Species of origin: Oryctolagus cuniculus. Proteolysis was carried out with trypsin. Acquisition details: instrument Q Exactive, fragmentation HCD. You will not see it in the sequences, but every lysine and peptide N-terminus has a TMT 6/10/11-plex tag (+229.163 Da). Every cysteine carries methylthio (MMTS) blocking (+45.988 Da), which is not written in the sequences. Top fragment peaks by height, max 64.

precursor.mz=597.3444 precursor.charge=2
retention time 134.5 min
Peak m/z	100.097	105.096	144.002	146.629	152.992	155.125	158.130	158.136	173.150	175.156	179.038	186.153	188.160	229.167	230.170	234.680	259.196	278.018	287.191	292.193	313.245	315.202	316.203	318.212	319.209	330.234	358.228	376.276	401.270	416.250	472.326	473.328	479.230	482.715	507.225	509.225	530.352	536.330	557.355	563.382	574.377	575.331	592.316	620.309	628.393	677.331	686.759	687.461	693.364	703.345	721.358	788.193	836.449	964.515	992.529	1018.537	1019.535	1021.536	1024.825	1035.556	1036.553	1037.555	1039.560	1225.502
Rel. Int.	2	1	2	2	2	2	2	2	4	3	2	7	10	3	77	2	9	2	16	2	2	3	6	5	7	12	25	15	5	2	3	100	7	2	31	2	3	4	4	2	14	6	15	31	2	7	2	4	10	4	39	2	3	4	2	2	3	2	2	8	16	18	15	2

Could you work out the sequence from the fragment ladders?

Precursor m/z 597.3444 at 2+ works out to 1192.674 Da neutral mass.

With water plus a proton (19.018) as the starting point, the y ladder from the C-terminus reads:
y1 376.276: +357.258 = K(+229.16)
y2 473.328: +97.052 = P
y3 574.377: +101.049 = T
y4 687.461: +113.084 = L/I
y5 836.449: +148.988 = C(+45.99)
Step from the last y ion to MH+: 357.23 = possibly Q, or A + G, after taking off the terminal +229.16

The b ions, taken from the N-terminus, build up from a proton (1.007):
b1 287.191: +286.184 = G with the terminal +229.16
b2 358.228: +71.037 = A
b3 507.225: +148.997 = C(+45.99)
b4 620.309: +113.084 = L/I
b5 721.358: +101.049 = T
The whole peptide (MH+ - H2O) lies 454.31 above the last b ion, matching possibly K(+229.16) + P

The sequence assigned to this spectrum is GACLTPK, and its computed mass is 1192.671 Da. Telling L from I takes more than these masses.

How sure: 0.99
Peaks accounted for: y1 = 376.276 | y2 = 473.328 | y3 = 574.377 | y4 = 687.461 | y5 = 836.449 | b1 = 287.191 | b2 = 358.228 | b3 = 507.225 | b4 = 620.309 | b5 = 721.358 | y3-NH3 = 557.355 | b5-H2O = 703.345 | a1 = 259.196 | a2 = 330.234 | a3 = 479.230 | a4 = 592.316 | a5 = 693.364 | cleaved tag = 230.170